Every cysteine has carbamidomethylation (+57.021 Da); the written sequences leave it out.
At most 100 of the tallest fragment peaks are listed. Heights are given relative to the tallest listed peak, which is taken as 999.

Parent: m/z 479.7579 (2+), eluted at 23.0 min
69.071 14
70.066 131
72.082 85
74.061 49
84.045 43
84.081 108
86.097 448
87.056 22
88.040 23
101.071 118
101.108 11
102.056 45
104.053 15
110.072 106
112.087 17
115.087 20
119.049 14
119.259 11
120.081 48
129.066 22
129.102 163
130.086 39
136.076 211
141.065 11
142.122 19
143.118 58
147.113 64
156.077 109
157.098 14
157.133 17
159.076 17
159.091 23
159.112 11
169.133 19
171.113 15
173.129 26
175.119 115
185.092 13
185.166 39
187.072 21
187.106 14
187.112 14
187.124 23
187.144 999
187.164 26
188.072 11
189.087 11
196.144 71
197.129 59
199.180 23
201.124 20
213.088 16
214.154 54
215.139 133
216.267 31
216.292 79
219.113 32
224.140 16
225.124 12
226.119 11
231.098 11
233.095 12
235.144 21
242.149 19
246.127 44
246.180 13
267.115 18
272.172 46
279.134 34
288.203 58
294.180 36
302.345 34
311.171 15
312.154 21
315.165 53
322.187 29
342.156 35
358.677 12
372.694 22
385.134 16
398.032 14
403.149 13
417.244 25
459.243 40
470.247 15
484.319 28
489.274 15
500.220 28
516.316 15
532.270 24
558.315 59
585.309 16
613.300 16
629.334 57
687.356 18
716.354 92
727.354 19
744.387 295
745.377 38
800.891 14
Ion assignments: {"Imm-V": 72.082, "a(1)": 74.061, "Imm-E-H2O": 84.045, "Imm-L/I": 86.097, "Imm-E": 102.056, "Imm-H": 110.072, "Imm-R-NH3": 112.087, "Imm-F": 120.081, "internal IG-CO": 143.118, "internal GE-CO": 159.076, "internal IG": 171.113, "y(1)": 175.119, "internal GE": 187.072, "a(2)": 187.144, "b(2)-H2O": 197.129, "b(2)": 215.139, "y(2)": 322.187, "y(6)++": 372.694, "y(3)": 459.243, "y(4)": 558.315, "y(5)": 687.356, "y(6)-NH3": 727.354, "y(6)": 744.387}
Candidates, best first:
  TIGEVHFR	99%
Elemental formula: C43H67N13O12 | Precursor mass error: -2.1 ppm | Explained intensity: 51% | Bond coverage: 6 of 7 | Protein match: WD-40 repeat protein family (QR46_1815, A0A132NVU3) | Residues: 111-118

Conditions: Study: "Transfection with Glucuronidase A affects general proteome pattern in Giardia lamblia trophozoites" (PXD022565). The biological source of the sample is Giardia duodenalis assemblage B. Conditions of this sample: strain: WBC6; material: trophozoites; genotype: wild type (untransfected); medium: modified TYI-S-33. Proteins were digested with trypsin. Instrument: Q Exactive HF; fragmentation: HCD.